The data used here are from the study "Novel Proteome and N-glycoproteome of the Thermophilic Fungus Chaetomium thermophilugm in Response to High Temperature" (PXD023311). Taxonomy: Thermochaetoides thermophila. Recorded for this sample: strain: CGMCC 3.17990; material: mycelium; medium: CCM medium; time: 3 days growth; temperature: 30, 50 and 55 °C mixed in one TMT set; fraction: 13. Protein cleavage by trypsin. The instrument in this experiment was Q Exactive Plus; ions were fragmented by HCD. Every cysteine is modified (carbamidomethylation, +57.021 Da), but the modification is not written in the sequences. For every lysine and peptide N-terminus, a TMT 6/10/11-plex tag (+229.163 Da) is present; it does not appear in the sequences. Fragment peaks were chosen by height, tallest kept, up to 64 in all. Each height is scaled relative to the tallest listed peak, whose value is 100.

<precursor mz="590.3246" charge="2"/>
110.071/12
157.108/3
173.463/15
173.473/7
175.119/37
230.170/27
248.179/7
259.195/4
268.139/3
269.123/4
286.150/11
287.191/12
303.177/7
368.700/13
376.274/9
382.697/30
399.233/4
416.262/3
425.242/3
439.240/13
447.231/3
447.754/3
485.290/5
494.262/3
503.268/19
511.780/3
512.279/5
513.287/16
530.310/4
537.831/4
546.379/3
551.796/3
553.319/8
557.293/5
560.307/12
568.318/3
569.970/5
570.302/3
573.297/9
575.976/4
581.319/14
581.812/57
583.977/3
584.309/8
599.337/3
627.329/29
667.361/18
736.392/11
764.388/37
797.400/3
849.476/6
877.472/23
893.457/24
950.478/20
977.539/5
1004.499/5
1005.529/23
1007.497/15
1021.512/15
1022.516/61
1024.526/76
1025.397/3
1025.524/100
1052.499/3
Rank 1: GPENHLQR 99%
Precursor mass error: -1.1 ppm
Backbone bonds with an ion: 6 of 7
Species: Chaetomium thermophilum
Annotation:
| m/z | ion |
|---|---|
| 175.12 | y1 |
| 303.18 | y2 |
| 416.26 | y3 |
| 553.32 | y4 |
| 667.36 | y5 |
| 893.46 | y7 |
| 447.23 | y7 2+ |
| 287.19 | b1 |
| 513.29 | b3 |
| 627.33 | b4 |
| 764.39 | b5 |
| 382.70 | b5 2+ |
| 877.47 | b6 |
| 439.24 | b6 2+ |
| 1005.53 | b7 |
| 503.27 | b7 2+ |
| 157.11 | y1-H2O |
| 286.15 | y2-NH3 |
| 399.23 | y3-NH3 |
| 494.26 | b7-H2O 2+ |
| 259.20 | a1 |
| 485.29 | a3 |
| 599.34 | a4 |
| 736.39 | a5 |
| 849.48 | a6 |
| 977.54 | a7 |
| 581.32 | p-H2O 2+ |
| 581.81 | p-NH3 2+ |
| 110.07 | H immonium |
| 230.17 | cleaved tag |